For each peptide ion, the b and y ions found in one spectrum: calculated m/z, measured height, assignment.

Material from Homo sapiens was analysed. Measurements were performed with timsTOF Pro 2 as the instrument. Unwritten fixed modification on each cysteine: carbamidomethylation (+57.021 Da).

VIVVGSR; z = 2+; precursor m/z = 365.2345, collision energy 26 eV
312.228 Th, 37 (b3)
319.172 Th, 21 (y3)
418.241 Th, 66 (y4)
517.309 Th, 100 (y5)
630.393 Th, 23 (y6)

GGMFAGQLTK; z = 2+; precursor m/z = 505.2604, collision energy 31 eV
246.091 Th, 16 (b3)
248.160 Th, 23 (y2)
361.245 Th, 11 (y3)
464.196 Th, 21 (b5)
489.303 Th, 13 (y4)
546.325 Th, 24 (y5)
617.362 Th, 100 (y6)
762.360 Th, 13 (b8)
764.430 Th, 45 (y7)
895.471 Th, 12 (y8)

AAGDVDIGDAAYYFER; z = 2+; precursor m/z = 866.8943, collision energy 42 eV
304.162 Th, 5 (y2)
315.130 Th, 37 (b4)
414.198 Th, 25 (b5)
451.230 Th, 30 (y3)
529.225 Th, 57 (b6)
614.293 Th, 20 (y4)
642.309 Th, 28 (b7)
699.331 Th, 10 (b8)
777.357 Th, 24 (y5)
814.358 Th, 13 (b9)
848.394 Th, 27 (y6)
885.395 Th, 9 (b10)
919.431 Th, 35 (y7)
956.432 Th, 6 (b11)
1034.458 Th, 18 (y8)
1091.479 Th, 100 (y9)
1119.495 Th, 4 (b12)
1204.563 Th, 6 (y10)
1282.559 Th, 3 (b13)
1319.590 Th, 30 (y11)
1418.659 Th, 7 (y12)
1429.627 Th, 4 (b14)
1533.686 Th, 3 (y13)
1590.707 Th, 3 (y14)

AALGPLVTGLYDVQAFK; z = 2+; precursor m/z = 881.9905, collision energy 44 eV
294.181 Th, 44 (y2)
313.187 Th, 26 (b4)
365.218 Th, 39 (y3)
410.240 Th, 14 (b5)
493.277 Th, 38 (y4)
523.324 Th, 37 (b6)
592.345 Th, 40 (y5)
622.392 Th, 100 (b7)
707.372 Th, 35 (y6)
723.440 Th, 34 (b8)
780.461 Th, 29 (b9)
870.436 Th, 65 (y7)
893.545 Th, 38 (b10)
983.520 Th, 56 (y8)
1040.541 Th, 52 (y9)
1056.609 Th, 34 (b11)
1141.589 Th, 45 (y10)
1171.636 Th, 38 (b12)
1240.657 Th, 46 (y11)
1353.741 Th, 14 (y12)
1450.794 Th, 33 (y13)
1507.816 Th, 15 (y14)
1620.900 Th, 11 (y15)

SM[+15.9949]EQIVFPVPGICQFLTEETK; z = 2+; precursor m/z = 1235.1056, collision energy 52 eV
235.075 Th, 6 (b2)
492.176 Th, 50 (b4)
506.246 Th, 100 (y4)
605.260 Th, 50 (b5)
607.293 Th, 35 (y5)
851.397 Th, 50 (b7)
995.504 Th, 38 (y8)
1047.518 Th, 40 (b9)
1155.535 Th, 6 (y9)
1422.693 Th, 27 (y12)
1521.762 Th, 6 (y13)

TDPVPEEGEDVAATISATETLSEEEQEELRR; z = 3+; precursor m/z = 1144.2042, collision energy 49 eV
287.177 Th, 4 (y4^2)
314.135 Th, 41 (b3)
413.203 Th, 100 (b4)
510.256 Th, 27 (b5)
768.341 Th, 26 (b7)
824.395 Th, 26 (y13^2)
953.953 Th, 27 (y16^2)
1069.432 Th, 18 (b10)
1088.533 Th, 37 (y8)
1132.056 Th, 40 (y20^2)
1181.590 Th, 24 (y21^2)
1332.136 Th, 23 (y24^2)
1461.178 Th, 8 (y26^2)
1509.705 Th, 33 (y27^2)
1559.239 Th, 26 (y28^2)
1607.765 Th, 4 (y29^2)

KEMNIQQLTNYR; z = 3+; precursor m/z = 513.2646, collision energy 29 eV
372.689 Th, 38 (b6^2)
452.225 Th, 100 (y3)
503.228 Th, 48 (b4)
553.273 Th, 63 (y4)
666.357 Th, 56 (y5)
744.371 Th, 67 (b6)
794.416 Th, 83 (y6)
985.514 Th, 91 (b8)

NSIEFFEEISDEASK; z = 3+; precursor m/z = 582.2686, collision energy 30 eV
444.209 Th, 73 (b4)
504.230 Th, 89 (y9^2)
636.284 Th, 88 (y6)
651.298 Th, 63 (y11^2)
749.368 Th, 52 (y7)
772.362 Th, 100 (y13^2)

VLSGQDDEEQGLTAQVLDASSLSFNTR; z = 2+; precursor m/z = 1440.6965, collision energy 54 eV
485.272 Th, 100 (b5)
600.299 Th, 85 (b6)
624.310 Th, 61 (y5)
737.394 Th, 52 (y6)
824.426 Th, 75 (y7)
844.368 Th, 61 (b8)
911.458 Th, 34 (y8)
973.411 Th, 27 (b9)
982.495 Th, 48 (y9)
1097.522 Th, 65 (y10)
1101.469 Th, 52 (b10)
1158.491 Th, 30 (b11)
1210.606 Th, 58 (y11)
1271.575 Th, 7 (b12)
1309.675 Th, 45 (y12)
1437.733 Th, 34 (y13)
1571.718 Th, 37 (b15)
1609.818 Th, 7 (y15)
1670.787 Th, 73 (b16)

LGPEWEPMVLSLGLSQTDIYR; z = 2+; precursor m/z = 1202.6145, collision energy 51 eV
338.182 Th, 79 (y2)
397.208 Th, 90 (b4)
451.266 Th, 73 (y3)
583.287 Th, 60 (b5)
667.341 Th, 58 (y5)
712.330 Th, 68 (b6)
795.400 Th, 9 (y6)
882.432 Th, 100 (y7)
1039.492 Th, 51 (b9)
1052.537 Th, 81 (y9)
1152.576 Th, 77 (b10)
1165.621 Th, 86 (y10)

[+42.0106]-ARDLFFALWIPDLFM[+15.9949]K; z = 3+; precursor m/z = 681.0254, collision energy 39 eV
270.156 Th, 66 (b2)
385.183 Th, 5 (b3)
589.818 Th, 55 (y9^2)
638.348 Th, 54 (b10^2)
645.336 Th, 50 (b5)
686.874 Th, 100 (b11^2)
766.380 Th, 41 (y6)
772.405 Th, 28 (y12^2)
792.404 Th, 54 (b6)
874.464 Th, 23 (b14^2)
1178.628 Th, 19 (y9)
1275.688 Th, 32 (b10)
1372.741 Th, 26 (b11)

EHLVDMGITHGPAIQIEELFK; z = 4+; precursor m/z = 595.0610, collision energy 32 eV
267.109 Th, 62 (b2)
294.181 Th, 6 (y2)
407.265 Th, 42 (y3)
536.308 Th, 21 (y4)
594.288 Th, 57 (b5)
595.785 Th, 84 (b11^2)
665.350 Th, 48 (y5)
679.830 Th, 100 (b13^2)
691.377 Th, 56 (y12^2)
736.372 Th, 54 (b14^2)
778.435 Th, 31 (y6)
782.350 Th, 29 (b7)
895.434 Th, 67 (b8)
906.493 Th, 50 (y7)
996.482 Th, 31 (b9)
1019.577 Th, 23 (y8)

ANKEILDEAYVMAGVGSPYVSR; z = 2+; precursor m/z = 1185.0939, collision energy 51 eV
443.225 Th, 77 (b4)
621.336 Th, 100 (y5)
669.393 Th, 78 (b6)
708.367 Th, 62 (y6)
765.389 Th, 84 (y7)
784.420 Th, 100 (b7)
864.457 Th, 21 (y8)
921.479 Th, 64 (y9)
984.500 Th, 72 (b9)
992.516 Th, 32 (y10)
1123.556 Th, 33 (y11)
1222.625 Th, 51 (y12)
1246.631 Th, 46 (b11)
1385.688 Th, 59 (y13)
1448.709 Th, 22 (b13)